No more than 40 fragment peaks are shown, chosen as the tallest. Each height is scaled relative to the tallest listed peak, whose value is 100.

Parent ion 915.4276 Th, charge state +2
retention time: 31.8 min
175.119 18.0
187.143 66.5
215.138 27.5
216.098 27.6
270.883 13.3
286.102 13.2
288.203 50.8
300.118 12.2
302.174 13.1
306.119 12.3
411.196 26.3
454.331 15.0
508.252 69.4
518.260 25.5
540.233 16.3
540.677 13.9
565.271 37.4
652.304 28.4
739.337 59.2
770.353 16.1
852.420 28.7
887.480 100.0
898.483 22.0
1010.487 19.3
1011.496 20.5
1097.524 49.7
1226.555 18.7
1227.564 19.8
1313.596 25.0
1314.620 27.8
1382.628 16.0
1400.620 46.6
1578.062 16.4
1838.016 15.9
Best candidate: TLSQSSESGTLSSGPPGHT
How sure: near certain
Modified residues: none; Monoisotopic mass: 1828.8439 Da; Precursor error: -1.8 ppm; Cleavages seen: 13 of 18; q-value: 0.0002; Source protein: Protein NDRG2 (NDRG2, Q9UN36); Residues: 348-366; Peptide ends: one end was not made by the enzyme; Residues the ladder does not order: T1-L2, G9-T10, P16-T19
Annotated peaks:
175.119 18.0 unassigned
187.143 66.5 a2
215.138 27.5 b2
216.098 27.6 internal-SQ
270.883 13.3 unassigned
286.102 13.2 unassigned
288.203 50.8 unassigned
300.118 12.2 unassigned
302.174 13.1 b3
306.119 12.3 unassigned
411.196 26.3 y4
454.331 15.0 unassigned
508.252 69.4 y5
518.260 25.5 unassigned
540.233 16.3 unassigned
540.677 13.9 unassigned
565.271 37.4 y6
652.304 28.4 y7
739.337 59.2 y8
770.353 16.1 unassigned
852.420 28.7 y9
887.480 100.0 unassigned
898.483 22.0 unassigned
1010.487 19.3 y11
1011.496 20.5 y11 iso1
1097.524 49.7 y12
1226.555 18.7 y13
1227.564 19.8 y13 iso1
1313.596 25.0 y14
1314.620 27.8 unassigned
1382.628 16.0 y15-18
1400.620 46.6 y15
1578.062 16.4 unassigned
1838.016 15.9 unassigned

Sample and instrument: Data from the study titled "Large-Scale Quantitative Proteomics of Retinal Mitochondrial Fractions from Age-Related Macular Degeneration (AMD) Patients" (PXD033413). This sample is of Homo sapiens origin. Conditions of this sample: material: retinal pigment epithelium, organelle-enriched fraction; clinical group: early AMD (Minnesota Grading System stage 2). The protease used was trypsin. The instrument was Orbitrap Fusion Lumos.